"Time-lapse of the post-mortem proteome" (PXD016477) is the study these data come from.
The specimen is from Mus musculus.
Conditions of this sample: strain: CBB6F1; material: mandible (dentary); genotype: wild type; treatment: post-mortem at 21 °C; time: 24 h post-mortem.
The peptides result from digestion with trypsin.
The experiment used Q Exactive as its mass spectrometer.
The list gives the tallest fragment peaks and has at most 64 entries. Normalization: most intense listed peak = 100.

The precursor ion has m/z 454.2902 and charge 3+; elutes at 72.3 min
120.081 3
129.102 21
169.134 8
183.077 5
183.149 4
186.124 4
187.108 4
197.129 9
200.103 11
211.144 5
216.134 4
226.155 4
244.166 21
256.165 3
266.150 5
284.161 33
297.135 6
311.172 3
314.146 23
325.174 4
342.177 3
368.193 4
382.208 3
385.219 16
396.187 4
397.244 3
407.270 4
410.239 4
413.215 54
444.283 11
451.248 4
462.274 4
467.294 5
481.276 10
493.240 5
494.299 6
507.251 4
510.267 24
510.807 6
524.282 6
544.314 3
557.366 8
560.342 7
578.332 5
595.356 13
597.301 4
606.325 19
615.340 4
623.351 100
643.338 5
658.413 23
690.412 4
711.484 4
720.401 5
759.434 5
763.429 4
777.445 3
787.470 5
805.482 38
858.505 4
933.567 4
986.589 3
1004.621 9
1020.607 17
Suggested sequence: LKVSKFTISLPK
Conf.: firm
Modified residues: none; Elemental formula: C65H113N15O16; Error: -0.1 ppm; Share of listed intensity explained: 29%; Cleavages seen: 9 of 11; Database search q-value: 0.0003; Organism: Mus musculus; Observed mass: 1359.849 Da
Ions assigned:
| m/z | ion |
|---|---|
| 120.081 | imm(F) |
| 129.102 | y1-H2O |
| 226.155 | y2-H2O |
| 244.166 | y2 |
| 444.283 | y4 |
| 462.274 | internal VSKF |
| 467.294 | y8++ |
| 494.299 | b9-NH3++ |
| 510.807 | y9++ |
| 557.366 | y5 |
| 560.342 | y10++ |
| 658.413 | y6 |
| 787.470 | b7-NH3 |
| 805.482 | y7 |
| 933.567 | y8 |
| 1004.621 | b9 |
| 1020.607 | y9 |